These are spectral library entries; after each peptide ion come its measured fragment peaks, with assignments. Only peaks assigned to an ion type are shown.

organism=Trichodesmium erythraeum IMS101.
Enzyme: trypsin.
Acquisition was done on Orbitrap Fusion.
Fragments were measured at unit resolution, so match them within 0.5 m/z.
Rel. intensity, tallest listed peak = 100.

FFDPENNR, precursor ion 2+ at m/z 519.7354
175.10,4 [y1];
267.13,26 [a2];
295.07,4 [b2];
315.07,9 [y5^2];
403.10,8 [y3];
410.11,4 [b3];
532.20,5 [y4];
611.28,3 [y5-H2O];
612.20,8 [y5-NH3];
629.23,100 [y5];
630.25,29 [y5 iso1];
727.19,3 [y6-NH3];
744.26,19 [y6];
745.19,6 [y6 iso1];
891.33,4 [y7]
Estimated confidence: 99%

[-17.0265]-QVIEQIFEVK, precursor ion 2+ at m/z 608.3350
147.05,44 [y1];
183.06,26 [a2];
193.05,24 [b2-H2O];
246.08,62 [y2];
324.12,39 [b3];
375.10,26 [y3];
453.16,27 [b4];
522.16,100 [y4];
635.27,51 [y5];
763.31,46 [y6];
874.40,29 [y7-H2O];
892.34,52 [y7]
Estimated confidence: 99%